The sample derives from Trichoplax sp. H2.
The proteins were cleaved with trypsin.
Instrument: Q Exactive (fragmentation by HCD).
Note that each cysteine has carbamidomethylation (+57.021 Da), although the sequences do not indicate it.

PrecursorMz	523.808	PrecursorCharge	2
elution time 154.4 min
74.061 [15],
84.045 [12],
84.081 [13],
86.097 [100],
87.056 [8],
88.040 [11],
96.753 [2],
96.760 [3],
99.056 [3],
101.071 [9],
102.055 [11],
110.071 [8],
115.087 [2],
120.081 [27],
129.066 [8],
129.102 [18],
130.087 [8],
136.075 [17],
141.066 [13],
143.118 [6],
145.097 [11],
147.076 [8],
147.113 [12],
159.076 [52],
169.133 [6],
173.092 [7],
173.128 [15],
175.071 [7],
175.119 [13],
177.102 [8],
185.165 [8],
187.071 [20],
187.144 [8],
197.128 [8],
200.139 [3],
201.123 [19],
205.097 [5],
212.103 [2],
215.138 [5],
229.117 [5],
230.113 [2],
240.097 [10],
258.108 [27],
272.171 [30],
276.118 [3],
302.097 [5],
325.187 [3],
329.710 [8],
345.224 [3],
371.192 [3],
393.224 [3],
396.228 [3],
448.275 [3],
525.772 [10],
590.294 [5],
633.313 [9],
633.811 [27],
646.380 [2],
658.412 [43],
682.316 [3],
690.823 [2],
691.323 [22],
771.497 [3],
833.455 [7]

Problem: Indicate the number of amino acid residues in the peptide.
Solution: The peptide has 10 residues.

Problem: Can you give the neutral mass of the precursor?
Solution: Neutral mass: 1045.601 Da; formula: (m/z − 1.00728) × 2.

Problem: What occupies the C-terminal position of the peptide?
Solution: K, that is, lysine.

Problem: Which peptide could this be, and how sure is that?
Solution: {"SSTIPLTLSK": "high"}

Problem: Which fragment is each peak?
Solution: {"74.061": "imm. T", "84.081": "imm. K-NH3", "86.097": "imm. L/I", "129.102": "y1-H2O", "130.087": "y1-NH3", "147.076": "a2", "147.113": "y1", "175.071": "b2", "258.108": "b3-H2O", "276.118": "b3", "329.710": "y6²⁺", "371.192": "b4-H2O", "448.275": "y4", "658.412": "y6", "771.497": "y7"}

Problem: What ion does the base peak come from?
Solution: m/z 86.097 is assigned as imm. L/I, that is, the immonium ion of leucine or isoleucine.

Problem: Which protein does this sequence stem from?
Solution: HEAT repeat-containing protein 1 (TRIADDRAFT_58870, B3S3W5, Trichoplax adhaerens), residues 1095 to 1104.